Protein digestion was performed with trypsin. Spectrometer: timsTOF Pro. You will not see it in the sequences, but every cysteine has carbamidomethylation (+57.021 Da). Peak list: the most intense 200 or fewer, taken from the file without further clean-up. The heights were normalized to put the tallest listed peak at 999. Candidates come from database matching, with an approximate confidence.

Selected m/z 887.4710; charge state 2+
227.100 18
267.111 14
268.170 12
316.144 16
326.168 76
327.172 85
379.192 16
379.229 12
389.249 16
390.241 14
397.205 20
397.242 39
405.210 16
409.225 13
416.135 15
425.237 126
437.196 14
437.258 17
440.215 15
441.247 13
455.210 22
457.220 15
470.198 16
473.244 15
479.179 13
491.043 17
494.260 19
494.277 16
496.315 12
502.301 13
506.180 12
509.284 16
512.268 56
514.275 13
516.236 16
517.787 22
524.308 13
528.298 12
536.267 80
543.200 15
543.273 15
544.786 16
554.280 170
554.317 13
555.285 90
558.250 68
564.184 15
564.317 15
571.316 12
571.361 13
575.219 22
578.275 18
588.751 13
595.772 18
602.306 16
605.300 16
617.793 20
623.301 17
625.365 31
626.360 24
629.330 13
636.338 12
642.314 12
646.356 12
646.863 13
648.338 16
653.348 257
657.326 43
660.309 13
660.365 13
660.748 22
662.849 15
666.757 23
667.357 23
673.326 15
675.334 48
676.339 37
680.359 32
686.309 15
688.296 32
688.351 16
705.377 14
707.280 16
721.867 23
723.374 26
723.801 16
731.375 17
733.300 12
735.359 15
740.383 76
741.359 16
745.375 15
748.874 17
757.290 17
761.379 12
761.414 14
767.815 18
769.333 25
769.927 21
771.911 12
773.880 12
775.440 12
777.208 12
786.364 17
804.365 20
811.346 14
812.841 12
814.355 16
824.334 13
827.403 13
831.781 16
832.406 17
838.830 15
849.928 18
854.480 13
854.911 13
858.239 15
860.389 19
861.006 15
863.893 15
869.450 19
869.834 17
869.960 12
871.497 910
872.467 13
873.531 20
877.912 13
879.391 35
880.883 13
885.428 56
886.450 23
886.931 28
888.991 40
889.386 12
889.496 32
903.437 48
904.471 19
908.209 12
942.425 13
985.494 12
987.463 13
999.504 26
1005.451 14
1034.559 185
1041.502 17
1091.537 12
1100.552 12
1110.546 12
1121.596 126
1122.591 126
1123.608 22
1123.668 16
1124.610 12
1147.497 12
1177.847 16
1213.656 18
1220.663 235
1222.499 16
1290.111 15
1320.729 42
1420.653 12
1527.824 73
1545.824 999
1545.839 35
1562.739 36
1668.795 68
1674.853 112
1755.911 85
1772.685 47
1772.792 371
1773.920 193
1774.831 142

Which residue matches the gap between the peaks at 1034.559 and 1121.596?
The gap is 87.037, which matches serine (S), residue mass 87.032.

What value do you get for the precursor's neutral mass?
Evaluating 2 × (m/z − 1.00728) gives 1772.927 Da.

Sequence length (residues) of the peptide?
The peptide has 16 residues.

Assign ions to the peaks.
ion	m/z
y3 +TLR	389.249
y8	871.497
y9 +Y	1034.559
y9++	517.787
y10 +S	1121.596
y11 +V	1220.663
y12++ +V	660.365
y14 +PE	1545.824
y15 +E	1674.853
b3 +VEP	326.168
b4 +E	455.210
b5 +V	554.280
b6 +V	653.348
b7 +S	740.383
b8 +Y	903.437
y5-H2O	571.361
y8-NH3	854.480
y14-H2O	1527.824
b4-H2O	437.196
b5-H2O	536.267
b8-H2O	885.428
internal EP	227.100
internal PEVV	425.237
internal PEVVS	512.268
internal PEVVSY	675.334
b5 M+1	555.285
internal PEVVSY M+1	676.339
y10 M+1	1122.591

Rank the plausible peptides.
VEPEVVSYPGQTVTLR
Reliability: confident, 99%

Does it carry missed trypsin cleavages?
No.